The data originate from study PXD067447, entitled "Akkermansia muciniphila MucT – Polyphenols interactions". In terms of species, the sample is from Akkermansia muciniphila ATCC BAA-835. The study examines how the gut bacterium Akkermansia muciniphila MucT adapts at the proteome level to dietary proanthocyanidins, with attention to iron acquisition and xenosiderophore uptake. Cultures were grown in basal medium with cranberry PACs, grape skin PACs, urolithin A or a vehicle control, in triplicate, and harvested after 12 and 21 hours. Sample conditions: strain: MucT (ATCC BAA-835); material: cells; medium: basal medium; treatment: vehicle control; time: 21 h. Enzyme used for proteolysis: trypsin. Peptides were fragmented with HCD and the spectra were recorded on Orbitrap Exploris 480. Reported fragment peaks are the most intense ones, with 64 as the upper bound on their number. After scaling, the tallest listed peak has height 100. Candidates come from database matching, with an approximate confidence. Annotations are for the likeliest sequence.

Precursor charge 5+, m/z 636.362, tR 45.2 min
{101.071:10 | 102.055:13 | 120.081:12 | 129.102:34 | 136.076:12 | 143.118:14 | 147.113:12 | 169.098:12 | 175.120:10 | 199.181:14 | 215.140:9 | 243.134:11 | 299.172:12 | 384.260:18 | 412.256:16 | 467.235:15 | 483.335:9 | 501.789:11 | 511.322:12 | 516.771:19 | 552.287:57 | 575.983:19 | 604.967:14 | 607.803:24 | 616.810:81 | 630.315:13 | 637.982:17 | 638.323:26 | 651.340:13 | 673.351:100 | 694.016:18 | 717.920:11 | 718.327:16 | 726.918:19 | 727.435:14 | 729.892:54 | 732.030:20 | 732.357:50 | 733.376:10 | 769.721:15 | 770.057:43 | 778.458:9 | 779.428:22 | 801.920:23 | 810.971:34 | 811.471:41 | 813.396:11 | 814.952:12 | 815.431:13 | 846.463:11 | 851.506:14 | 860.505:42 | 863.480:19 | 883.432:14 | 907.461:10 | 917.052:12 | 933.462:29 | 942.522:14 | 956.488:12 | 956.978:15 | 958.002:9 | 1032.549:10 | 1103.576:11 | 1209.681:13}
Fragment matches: 147.113: y_1, 718.327: y_7, 933.462: y_9, 467.235: y_9^2, 516.771: y_10^2, 1103.576: y_11, 552.287: y_11^2, 616.810: y_12^2, 673.351: y_13^2, 729.892: y_14^2, 779.428: y_15^2, 814.952: y_16^2, 863.480: y_17^2, 575.983: y_17^3, 299.172: b_4, 412.256: b_5, 511.322: b_6, 726.918: b_15^2, 810.971: b_17^2, 860.505: b_18^2, 917.052: b_19^2, 129.102: y_1-H2O, 607.803: y_12-H2O^2, 717.920: b_15-H2O^2, 851.506: b_18-H2O^2, 101.071: a_2, 384.260: a_5, 169.098: PA internal, 215.140: LE-CO internal, 243.134: LE internal, 102.055: imm. E, 811.471: b_17^2+i
Proposed peptide: AGLGLVDAKKLVEGTPAVILEAVSKDEANAAK (90%)
Molecular formula: C140H241N37O46 | Monoisotopic mass: 3176.7656 Da | Intensity explained: 62% | Bonds covered: 14 of 31 | From protein: Large ribosomal subunit protein bL12 (rplL, B2UQY3) | Taxon: Akkermansia muciniphila